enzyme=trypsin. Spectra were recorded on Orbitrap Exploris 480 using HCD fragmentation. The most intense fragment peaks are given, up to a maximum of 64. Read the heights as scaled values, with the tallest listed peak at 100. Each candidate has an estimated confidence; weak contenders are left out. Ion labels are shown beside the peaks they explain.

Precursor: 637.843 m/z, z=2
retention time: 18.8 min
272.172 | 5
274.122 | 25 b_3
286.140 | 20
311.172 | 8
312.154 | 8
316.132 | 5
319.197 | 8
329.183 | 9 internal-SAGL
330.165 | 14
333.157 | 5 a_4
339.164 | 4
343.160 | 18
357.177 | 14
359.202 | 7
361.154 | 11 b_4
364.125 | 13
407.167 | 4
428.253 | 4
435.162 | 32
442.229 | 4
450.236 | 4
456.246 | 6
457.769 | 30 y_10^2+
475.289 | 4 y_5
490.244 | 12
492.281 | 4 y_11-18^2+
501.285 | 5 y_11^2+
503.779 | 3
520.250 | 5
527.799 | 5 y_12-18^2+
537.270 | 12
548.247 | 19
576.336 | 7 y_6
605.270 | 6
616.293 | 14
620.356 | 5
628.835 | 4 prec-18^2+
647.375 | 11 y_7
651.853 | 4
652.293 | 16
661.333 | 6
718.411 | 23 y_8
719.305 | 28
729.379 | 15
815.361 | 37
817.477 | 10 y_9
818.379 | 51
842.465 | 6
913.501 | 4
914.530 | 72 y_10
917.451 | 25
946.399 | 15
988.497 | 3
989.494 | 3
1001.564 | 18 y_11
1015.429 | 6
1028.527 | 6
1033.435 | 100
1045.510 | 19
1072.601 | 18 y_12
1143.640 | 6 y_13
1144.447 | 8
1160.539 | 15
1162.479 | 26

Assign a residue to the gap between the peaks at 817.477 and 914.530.
The spacing of 97.053 matches proline (P), whose residue mass is 97.053.

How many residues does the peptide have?
14 amino acid residues.

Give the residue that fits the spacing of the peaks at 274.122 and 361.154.
The spacing of 87.032 matches serine (S), whose residue mass is 87.032.

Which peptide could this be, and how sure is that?
MAASPVAATSAGLK
Probability: 99%
Could also be: -
Further peaks fit a co-eluting peptide: IESMYDSMTAK, 2+, precursor 638.28. Ions: y_3 319.197, b_3 330.165, y_4 450.236, y_5 537.270, y_6 652.293, y_7 815.361, y_8 946.399, y_9 1033.435, y_10 1162.479